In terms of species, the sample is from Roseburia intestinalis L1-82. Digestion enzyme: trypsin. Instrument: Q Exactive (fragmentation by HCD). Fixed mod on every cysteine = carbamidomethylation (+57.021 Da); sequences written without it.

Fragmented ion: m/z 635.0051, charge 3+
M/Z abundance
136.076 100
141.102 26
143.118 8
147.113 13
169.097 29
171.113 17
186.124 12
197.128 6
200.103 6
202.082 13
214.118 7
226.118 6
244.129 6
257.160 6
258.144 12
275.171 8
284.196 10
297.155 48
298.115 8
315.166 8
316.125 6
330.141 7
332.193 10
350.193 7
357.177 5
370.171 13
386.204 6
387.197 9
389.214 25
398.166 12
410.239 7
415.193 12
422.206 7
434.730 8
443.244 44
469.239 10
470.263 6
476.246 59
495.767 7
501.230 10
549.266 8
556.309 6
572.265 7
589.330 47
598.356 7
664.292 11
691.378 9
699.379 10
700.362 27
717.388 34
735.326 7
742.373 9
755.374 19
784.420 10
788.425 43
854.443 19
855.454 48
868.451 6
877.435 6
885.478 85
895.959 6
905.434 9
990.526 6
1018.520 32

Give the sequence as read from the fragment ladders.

Since the precursor at m/z 635.0051 has charge 3+, its neutral mass is 1901.993 Da.

y series, read from the C-terminus, beginning at water plus a proton (19.018):
y1 147.113: +128.095 = K
y2 275.171: +128.058 = Q
y3 332.193: +57.022 = G
y4 389.214: +57.021 = G
y5 476.246: +87.032 = S
y6 589.330: +113.084 = L/I
y7 717.388: +128.058 = Q
y8 788.425: +71.037 = A
y9 885.478: +97.053 = P
The whole peptide (MH+) lies 1017.52 above the last y ion, matching a gap that this step does not resolve

Reading the b ions from the N-terminus, with a proton (1.007) as the start:
b2 171.113: +170.106 = a gap that fits A + V, or G + L/I (order open)
b3 284.196: +113.083 = L/I
b 470.263: +186.067 = a gap that fits W, or A + D, or E + G (order open)
b 598.356: +128.093 = K
b 784.420: +186.064 = a gap that fits W, or A + D, or E + G (order open)
b 855.454: +71.034 = A
b 1018.520: +163.066 = Y

Sequence with mass gaps: <170.106>L<186.067>K<186.064>AYPAQLSGGQK. L is written for L/I.

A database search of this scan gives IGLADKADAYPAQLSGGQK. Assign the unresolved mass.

- IG: calculated 170.106, observed 170.106
- AD: calculated 186.064, observed 186.067
- AD: calculated 186.064, observed 186.064
Whole peptide: calculated 1901.985 Da, measured 1901.993.

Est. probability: 99%
Matched peaks: 136.076 is immonium Y | 141.102 is int(PA-CO) | 143.118 is a2+ | 147.113 is y1+ | 169.097 is int(PA) | 171.113 is b2+ | 200.103 is int(AQ) | 244.129 is int(DK) | 257.160 is y2-H2O+ | 258.144 is y2-NH3+ | 275.171 is y2+ | 284.196 is b3+ | 297.155 is int(PAQ) | 315.166 is y3-NH3+ | 330.141 is int(SGGQ) | 332.193 is y3+ | 350.193 is y7-H2O++ | 357.177 is int(GLAD) | 386.204 is y8-NH3++ | 389.214 is y4+ | 410.239 is int(PAQL) | 434.730 is y9-NH3++ | 443.244 is y9++ | 470.263 is b5+ | 476.246 is y5+ | 589.330 is y6+ | 598.356 is b6+ | 699.379 is y7-H2O+ | 700.362 is y7-NH3+ | 717.388 is y7+ | 784.420 is b8+ | 788.425 is y8+ | 855.454 is b9+ | 868.451 is y9-NH3+ | 885.478 is y9+ | 990.526 is a10+ | 1018.520 is b10+
Another precursor seems to contribute: GGSNVVGYLM[Oxidation]QK (2+), giving 202.082 is b3+ | 316.125 is b4+ | 415.193 is b5+ | 422.206 is y3+ | 755.374 is y6+ | 854.443 is y7+